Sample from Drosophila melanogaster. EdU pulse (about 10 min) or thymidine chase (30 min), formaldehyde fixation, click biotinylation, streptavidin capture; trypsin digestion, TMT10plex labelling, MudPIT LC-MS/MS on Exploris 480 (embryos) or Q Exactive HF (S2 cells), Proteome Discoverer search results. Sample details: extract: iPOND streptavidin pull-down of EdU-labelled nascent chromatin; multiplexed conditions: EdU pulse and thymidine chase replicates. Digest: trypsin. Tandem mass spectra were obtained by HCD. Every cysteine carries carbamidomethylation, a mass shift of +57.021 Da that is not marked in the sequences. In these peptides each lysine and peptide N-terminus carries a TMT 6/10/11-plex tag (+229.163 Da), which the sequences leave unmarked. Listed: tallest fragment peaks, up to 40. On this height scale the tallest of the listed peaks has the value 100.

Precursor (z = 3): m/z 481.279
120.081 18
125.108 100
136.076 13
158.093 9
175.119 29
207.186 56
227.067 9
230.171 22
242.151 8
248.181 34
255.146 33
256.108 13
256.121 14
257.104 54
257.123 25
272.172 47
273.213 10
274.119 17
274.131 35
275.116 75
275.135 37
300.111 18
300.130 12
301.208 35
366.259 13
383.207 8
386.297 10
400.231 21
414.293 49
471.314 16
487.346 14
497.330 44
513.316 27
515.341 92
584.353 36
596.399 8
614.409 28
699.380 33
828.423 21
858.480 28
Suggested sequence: ALTVEDALQPR
ID confidence: 0.99
Other contenders: n/a
Mods: only the fixed ones
Elemental formula: C60[13C]4H109N16[15N]O20
Calculated monoisotopic mass: 1440.8139 Da
Backbone bonds with an ion: 10 of 10
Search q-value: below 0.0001
Fragment annotation:
  158.093 y1-17
  175.119 y1
  230.171 cleaved tag
  242.151 int LQ
  255.146 y2-17
  272.172 y2
  273.213 a1
  301.208 b1
  383.207 y3-17
  386.297 a2
  400.231 y3
  414.293 b2
  487.346 a3
  497.330 b3-18
  513.316 y4
  515.341 b3
  584.353 y5
  596.399 b4-18
  614.409 b4
  699.380 y6
  828.423 y7
  858.480 b6